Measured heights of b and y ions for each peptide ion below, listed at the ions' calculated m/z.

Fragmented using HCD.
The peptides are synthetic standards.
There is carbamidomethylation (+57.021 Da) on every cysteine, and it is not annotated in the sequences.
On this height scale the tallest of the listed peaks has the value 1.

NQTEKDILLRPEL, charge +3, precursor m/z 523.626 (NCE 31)
132.102(0.09) (y1)
243.109(0.13) (b2)
314.195(0.02) (y5^2+)
344.156(0.02) (b3)
358.197(0.15) (y3)
358.664(0.05) (b6^2+)
370.737(0.05) (y6^2+)
415.206(0.02) (b7^2+)
473.199(0.01) (b4)
514.298(0.27) (y4)
548.840(0.09) (y9^2+)
606.341(0.04) (b10^2+)
613.361(0.03) (y10^2+)
627.382(1.00) (y5)
663.885(0.22) (y11^2+)
716.321(0.21) (b6)
719.388(0.13) (b12^2+)
727.914(0.02) (y12^2+)
740.466(0.50) (y6)
829.405(0.17) (b7)
853.551(0.06) (y7)
942.489(0.02) (b8)
968.578(0.08) (y8)
1096.672(0.02) (y9)

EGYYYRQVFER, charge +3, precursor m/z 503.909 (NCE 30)
175.119(0.14) (y1)
187.071(0.02) (b2)
226.119(0.02) (y3^2+)
304.162(0.04) (y2)
417.733(0.21) (y6^2+)
451.230(0.26) (y3)
499.264(1.00) (y7^2+)
550.298(0.08) (y4)
580.796(0.92) (y8^2+)
662.328(0.23) (y9^2+)
678.357(0.08) (y5)
690.838(0.19) (y10^2+)
832.362(0.01) (b6)

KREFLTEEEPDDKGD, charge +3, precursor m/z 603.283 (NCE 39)
134.045(0.15) (y1)
191.066(0.11) (y2)
281.161(0.06) (b4^2+)
285.203(0.13) (b2)
319.161(0.65) (y3)
323.638(0.62) (y6^2+)
337.703(0.04) (b5^2+)
388.227(0.11) (b6^2+)
414.246(0.15) (b3)
434.188(0.59) (y4)
452.748(0.13) (b7^2+)
517.269(0.07) (b8^2+)
549.215(0.49) (y5)
561.314(0.32) (b4)
581.791(0.03) (b9^2+)
624.267(0.04) (y11^2+)
646.268(1.00) (y6)
674.398(0.37) (b5)
775.310(0.03) (y7)
775.446(0.15) (b6)
904.489(0.34) (b7)
1033.531(0.21) (b8)
1162.574(0.08) (b9)

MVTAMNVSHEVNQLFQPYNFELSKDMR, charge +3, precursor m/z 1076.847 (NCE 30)
175.119(0.08) (y1)
231.116(0.14) (b2)
306.159(0.55) (y2)
332.164(0.08) (b3)
403.201(0.08) (b4)
421.186(0.04) (y3)
534.241(0.04) (b5)
550.747(0.04) (b10^2+)
570.279(0.03) (y9^2+)
600.281(0.04) (b11^2+)
636.313(0.14) (y5)
648.284(0.03) (b6)
651.811(0.03) (y10^2+)
657.302(0.13) (b12^2+)
700.337(0.49) (y11^2+)
721.332(0.38) (b13^2+)
747.353(0.10) (b7)
749.397(0.14) (y6)
764.367(0.04) (y12^2+)
777.874(0.17) (b14^2+)
834.385(0.03) (b8)
851.408(0.04) (b15^2+)
878.440(0.14) (y7)
894.443(0.03) (y14^2+)
1025.508(0.15) (y8)
1045.495(0.04) (b18^2+)
1100.486(0.13) (b10)
1139.551(0.21) (y9)
1199.555(0.21) (b11)
1241.595(0.08) (y20^2+)
1302.615(0.13) (y10)
1313.598(0.11) (b12)
1348.150(0.07) (y22^2+)
1399.667(1.00) (y11)
1413.671(0.08) (y23^2+)
1441.656(0.11) (b13)
1527.726(0.14) (y12)
1554.740(0.10) (b14)
1674.794(0.08) (y13)
1701.809(0.04) (b15)

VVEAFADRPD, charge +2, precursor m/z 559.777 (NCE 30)
199.144(0.59) (b2)
231.098(0.07) (y2)
328.187(0.19) (b3)
360.669(0.06) (y6^2+)
387.199(0.12) (y3)
399.224(0.10) (b4)
502.226(0.22) (y4)
573.263(0.43) (y5)
720.331(0.58) (y6)
791.368(0.48) (y7)
888.457(0.05) (b8)
920.411(1.00) (y8)
1019.479(0.06) (y9)

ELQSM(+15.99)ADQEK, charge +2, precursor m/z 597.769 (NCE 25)
147.113(0.11) (y1)
243.134(0.15) (b2)
276.155(0.12) (y2)
369.160(0.01) (y6^2+)
371.193(0.11) (b3)
404.214(0.11) (y3)
412.676(0.06) (y7^2+)
458.225(0.02) (b4)
476.706(0.51) (y8^2+)
519.241(0.29) (y4)
533.248(0.09) (y9^2+)
590.278(0.53) (y5)
605.260(0.03) (b5)
676.297(0.02) (b6)
737.313(0.25) (y6)
791.324(0.02) (b7)
824.345(1.00) (y7)
919.383(0.01) (b8)
952.404(0.28) (y8)
1048.425(0.01) (b9)